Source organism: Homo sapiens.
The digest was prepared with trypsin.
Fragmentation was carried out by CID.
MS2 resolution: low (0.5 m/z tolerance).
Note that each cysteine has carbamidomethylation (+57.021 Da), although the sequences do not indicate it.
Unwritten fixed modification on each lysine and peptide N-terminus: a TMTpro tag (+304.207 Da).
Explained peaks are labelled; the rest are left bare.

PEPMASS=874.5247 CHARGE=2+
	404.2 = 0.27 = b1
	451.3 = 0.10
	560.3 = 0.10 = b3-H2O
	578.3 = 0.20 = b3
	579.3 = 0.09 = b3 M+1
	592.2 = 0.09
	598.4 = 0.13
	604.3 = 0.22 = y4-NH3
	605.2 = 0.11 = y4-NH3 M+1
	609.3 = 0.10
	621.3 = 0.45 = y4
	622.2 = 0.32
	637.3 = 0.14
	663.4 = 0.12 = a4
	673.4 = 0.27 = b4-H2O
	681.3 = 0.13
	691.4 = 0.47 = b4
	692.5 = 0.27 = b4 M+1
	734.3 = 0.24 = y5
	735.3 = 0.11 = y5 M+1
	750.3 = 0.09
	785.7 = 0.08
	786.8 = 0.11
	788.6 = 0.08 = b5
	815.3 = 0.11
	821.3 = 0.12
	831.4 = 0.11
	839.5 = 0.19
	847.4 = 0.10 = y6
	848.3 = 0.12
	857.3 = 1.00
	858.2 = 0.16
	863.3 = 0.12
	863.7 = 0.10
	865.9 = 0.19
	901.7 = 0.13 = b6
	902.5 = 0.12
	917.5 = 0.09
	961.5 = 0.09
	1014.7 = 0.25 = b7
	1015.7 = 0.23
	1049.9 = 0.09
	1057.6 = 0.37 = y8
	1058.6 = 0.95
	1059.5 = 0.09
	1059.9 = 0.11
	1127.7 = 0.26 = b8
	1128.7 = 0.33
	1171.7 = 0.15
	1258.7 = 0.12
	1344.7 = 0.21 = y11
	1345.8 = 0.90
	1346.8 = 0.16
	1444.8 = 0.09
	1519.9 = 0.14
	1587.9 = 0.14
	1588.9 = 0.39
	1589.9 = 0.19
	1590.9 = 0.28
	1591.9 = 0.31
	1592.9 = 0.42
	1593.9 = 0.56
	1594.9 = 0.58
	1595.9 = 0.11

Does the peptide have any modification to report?
Modifications to report: none.

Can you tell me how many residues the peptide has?
Residues: 12.

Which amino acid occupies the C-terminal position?
Arginine, i.e. R.

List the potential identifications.
VSSLPLLLPYWR [firm]

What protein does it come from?
Isoamyl acetate-hydrolyzing esterase 1 homolog (IAH1, Q2TAA2), residues 220 to 231.

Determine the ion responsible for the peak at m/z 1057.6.
For m/z 1057.6, the assignment is y8: the last 8 residues (PLLLPYWR), charge 1+.

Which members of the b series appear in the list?
b1, b3, b4, b5, b6, b7 and b8.

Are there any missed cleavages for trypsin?
No missed cleavages.